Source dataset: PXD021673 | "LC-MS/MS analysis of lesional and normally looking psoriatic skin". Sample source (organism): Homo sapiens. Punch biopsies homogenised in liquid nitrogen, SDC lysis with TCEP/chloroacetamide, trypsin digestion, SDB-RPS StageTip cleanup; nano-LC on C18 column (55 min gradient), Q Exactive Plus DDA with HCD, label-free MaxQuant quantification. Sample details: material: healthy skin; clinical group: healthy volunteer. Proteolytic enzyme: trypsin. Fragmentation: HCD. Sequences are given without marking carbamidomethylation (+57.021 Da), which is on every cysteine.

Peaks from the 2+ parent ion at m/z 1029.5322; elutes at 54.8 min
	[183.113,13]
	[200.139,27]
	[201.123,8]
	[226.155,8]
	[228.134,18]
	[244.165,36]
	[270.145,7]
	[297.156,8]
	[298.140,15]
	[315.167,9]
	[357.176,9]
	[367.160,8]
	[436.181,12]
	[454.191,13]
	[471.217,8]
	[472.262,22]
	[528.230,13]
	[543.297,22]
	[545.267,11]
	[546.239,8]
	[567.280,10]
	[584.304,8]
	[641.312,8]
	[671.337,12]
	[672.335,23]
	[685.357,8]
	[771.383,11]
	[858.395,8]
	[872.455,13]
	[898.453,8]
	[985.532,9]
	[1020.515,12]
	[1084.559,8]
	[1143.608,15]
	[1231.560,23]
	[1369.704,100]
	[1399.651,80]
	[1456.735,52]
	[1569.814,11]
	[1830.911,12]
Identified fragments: y2 244.165, y4 472.262, y5 543.297, y6 672.335, y8 872.455, y9 985.532, y11 1143.608, y13 1369.704, y13++ 685.357, y14 1456.735, y15 1569.814, y18 1830.911, b2 228.134, b3 315.167, y2-H2O 226.155, b3-H2O 297.156, b3-NH3 298.140, b5-H2O 471.217, b6-H2O 584.304, b7-H2O 671.337, a2 200.139, prec-H2O++ 1020.515, int(SL-H2O) 183.113, int(SL) 201.123
Leading candidate: QVSSSLSPEGTLTVEAPMPK
Conf.: strong, 90%
Mods: none
Calculated monoisotopic mass: 2057.0351 Da
Mass error: +7.2 ppm
Intensity explained: 66%
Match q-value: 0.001
Species: Homo sapiens
Termini: one end was not made by the enzyme
Residues the ladder does not order: Q1-V2, P8-E9, G10-T11, T13-V14, P17-M18, P19-K20